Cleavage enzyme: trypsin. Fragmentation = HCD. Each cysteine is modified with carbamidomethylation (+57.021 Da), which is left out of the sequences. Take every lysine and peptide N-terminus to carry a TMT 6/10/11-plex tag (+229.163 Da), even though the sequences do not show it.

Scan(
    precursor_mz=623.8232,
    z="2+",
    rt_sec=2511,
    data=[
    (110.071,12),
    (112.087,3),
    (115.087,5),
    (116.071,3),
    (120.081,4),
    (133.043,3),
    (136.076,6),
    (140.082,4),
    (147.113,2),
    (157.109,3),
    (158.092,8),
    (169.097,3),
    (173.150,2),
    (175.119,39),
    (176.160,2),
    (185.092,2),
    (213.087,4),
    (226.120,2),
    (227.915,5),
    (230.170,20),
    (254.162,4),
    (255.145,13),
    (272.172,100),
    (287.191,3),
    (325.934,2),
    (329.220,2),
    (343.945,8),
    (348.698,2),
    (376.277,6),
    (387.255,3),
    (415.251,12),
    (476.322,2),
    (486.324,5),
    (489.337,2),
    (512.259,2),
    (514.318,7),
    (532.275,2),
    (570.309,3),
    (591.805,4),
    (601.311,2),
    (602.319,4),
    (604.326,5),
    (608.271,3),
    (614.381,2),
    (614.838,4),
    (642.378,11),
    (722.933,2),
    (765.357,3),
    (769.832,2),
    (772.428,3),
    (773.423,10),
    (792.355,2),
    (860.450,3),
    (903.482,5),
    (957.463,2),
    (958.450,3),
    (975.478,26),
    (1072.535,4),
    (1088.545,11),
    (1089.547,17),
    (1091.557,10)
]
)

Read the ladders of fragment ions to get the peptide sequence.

The neutral mass calculated from the precursor m/z 623.8232 and charge 2+ is 1245.632 Da.

The b series goes from the N-terminus, and its starting value is a proton (1.007):
b1 287.191: +286.184 = G with the terminal +229.16
b2 415.251: +128.060 = Q
b3 514.318: +99.067 = V
b4 642.378: +128.060 = Q
b5 773.423: +131.045 = M
b6 860.450: +87.027 = S
b7 975.478: +115.028 = D
b8 1072.535: +97.057 = P
Subtracting water and the last b ion from MH+: 156.09 = R

The peptide GQVQMSDPR is the match, with a theoretical mass of 1245.634 Da.

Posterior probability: 0.99
Peak labels: 175.12 y1 | 272.17 y2 | 287.19 b1 | 415.25 b2 | 514.32 b3 | 642.38 b4 | 773.42 b5 | 860.45 b6 | 975.48 b7 | 1072.54 b8 | 157.11 y1-H2O | 158.09 y1-NH3 | 254.16 y2-H2O | 255.15 y2-NH3 | 957.46 b7-H2O | 958.45 b7-NH3 | 387.26 a2 | 486.32 a3 | 614.38 a4 | 185.09 int. DP-CO | 213.09 int. DP | 112.09 R-NH3 immonium | 230.17 tag ion